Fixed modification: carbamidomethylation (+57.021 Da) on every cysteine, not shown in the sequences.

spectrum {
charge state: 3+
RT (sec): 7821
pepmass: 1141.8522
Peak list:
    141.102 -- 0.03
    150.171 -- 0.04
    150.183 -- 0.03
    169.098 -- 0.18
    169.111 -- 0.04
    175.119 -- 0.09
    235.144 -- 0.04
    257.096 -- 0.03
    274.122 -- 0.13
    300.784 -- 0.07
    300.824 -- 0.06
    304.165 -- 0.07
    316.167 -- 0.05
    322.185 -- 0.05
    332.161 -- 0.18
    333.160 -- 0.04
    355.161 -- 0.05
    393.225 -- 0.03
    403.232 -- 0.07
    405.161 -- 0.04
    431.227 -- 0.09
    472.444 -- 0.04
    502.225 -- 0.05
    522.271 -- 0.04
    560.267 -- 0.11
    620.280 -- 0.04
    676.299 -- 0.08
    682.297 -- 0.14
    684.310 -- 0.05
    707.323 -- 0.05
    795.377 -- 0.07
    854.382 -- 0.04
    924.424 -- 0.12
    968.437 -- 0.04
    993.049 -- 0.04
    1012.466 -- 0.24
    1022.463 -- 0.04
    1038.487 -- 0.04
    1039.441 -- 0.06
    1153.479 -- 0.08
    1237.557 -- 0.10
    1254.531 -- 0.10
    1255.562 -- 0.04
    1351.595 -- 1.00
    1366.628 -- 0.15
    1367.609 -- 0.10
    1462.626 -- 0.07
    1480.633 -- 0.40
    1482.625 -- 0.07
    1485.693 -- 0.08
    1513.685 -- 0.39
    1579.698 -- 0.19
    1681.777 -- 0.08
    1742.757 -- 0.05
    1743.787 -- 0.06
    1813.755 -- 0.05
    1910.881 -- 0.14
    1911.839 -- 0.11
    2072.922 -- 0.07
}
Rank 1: LCMAALSHQPQEFPAYVEPTNDEICEAFR, 0.99
PTMs: only the fixed ones | Formula: C149H223N39O48S3 | Theoretical neutral mass: 3422.5370 Da | Mass error: -0.6 ppm | Intensity explained: 79% | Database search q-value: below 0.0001 | Protein's organism: Rattus norvegicus
Fragment matches:
141.102 → internal PA-CO
169.098 → internal PA
175.119 → y1
274.122 → b2
316.167 → internal FPA
322.185 → y2
332.161 → internal PAY
355.161 → internal PQE
393.225 → y3
405.161 → b3
431.227 → internal PAYV
502.225 → internal PQEF
522.271 → y4
560.267 → internal PAYVE
676.299 → y11++
682.297 → y5
795.377 → y6
924.424 → y7
1012.466 → b9
1039.441 → y8
1153.479 → y9
1237.557 → b11
1254.531 → y10
1351.595 → y11
1366.628 → b12
1462.626 → y12-H2O
1480.633 → y12
1485.693 → a13
1513.685 → b13
1579.698 → y13
1681.777 → b15
1742.757 → y14
1910.881 → y16
2072.922 → b18

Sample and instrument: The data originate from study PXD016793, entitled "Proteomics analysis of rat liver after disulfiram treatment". Sample origin: Rattus norvegicus. Recorded for this sample: strain: Sprague-Dawley; material: liver; treatment: disulfiram; dose: 100 mg/kg body weight; medium: standard diet; time: 12 weeks. Protein cleavage by trypsin. For these measurements the instrument was Q Exactive and fragmentation was done by HCD.